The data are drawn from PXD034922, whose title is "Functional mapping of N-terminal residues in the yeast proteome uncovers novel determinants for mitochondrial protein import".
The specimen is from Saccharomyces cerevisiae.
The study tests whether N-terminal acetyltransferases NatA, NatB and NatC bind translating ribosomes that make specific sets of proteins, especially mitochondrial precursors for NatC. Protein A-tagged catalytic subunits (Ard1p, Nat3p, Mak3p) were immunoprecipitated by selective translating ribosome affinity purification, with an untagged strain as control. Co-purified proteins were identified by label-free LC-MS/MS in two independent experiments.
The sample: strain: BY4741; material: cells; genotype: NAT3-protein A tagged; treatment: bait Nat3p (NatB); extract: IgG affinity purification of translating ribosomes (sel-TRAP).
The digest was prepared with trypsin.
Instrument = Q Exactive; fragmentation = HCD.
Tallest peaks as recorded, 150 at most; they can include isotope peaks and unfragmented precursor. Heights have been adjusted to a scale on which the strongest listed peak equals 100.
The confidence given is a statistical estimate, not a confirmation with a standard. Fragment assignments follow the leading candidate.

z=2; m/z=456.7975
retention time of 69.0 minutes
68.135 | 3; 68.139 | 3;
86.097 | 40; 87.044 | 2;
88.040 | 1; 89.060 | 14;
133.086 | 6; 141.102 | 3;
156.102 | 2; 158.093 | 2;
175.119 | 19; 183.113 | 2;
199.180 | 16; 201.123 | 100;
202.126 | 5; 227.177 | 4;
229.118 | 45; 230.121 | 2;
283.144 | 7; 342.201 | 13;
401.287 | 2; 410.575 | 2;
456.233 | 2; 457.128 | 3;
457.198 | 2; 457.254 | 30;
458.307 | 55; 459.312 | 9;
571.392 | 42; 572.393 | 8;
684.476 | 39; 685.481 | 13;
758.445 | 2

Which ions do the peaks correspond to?
175.119: y1 +R
401.287: y3 +LL
571.392: y5 +IG
684.476: y6 +L
229.118: b2 +DI
342.201: b3 +L
158.093: y1-NH3
88.040: a1
201.123: a2
199.180: int IL-CO
227.177: int IL
86.097: imm. L/I
202.126: a2 13C
230.121: b2 13C
572.393: y5 13C
685.481: y6 13C

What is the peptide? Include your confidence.
DILIGLLR [almost certain, 98%]

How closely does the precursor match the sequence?
Taking 456.7975 as the calculated m/z, the error equals 0.0 ppm.

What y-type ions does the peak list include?
y1, y3, y5 and y6.

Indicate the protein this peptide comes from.
Elongator complex protein 3 (ELP3, Q02908), residues 454 to 461.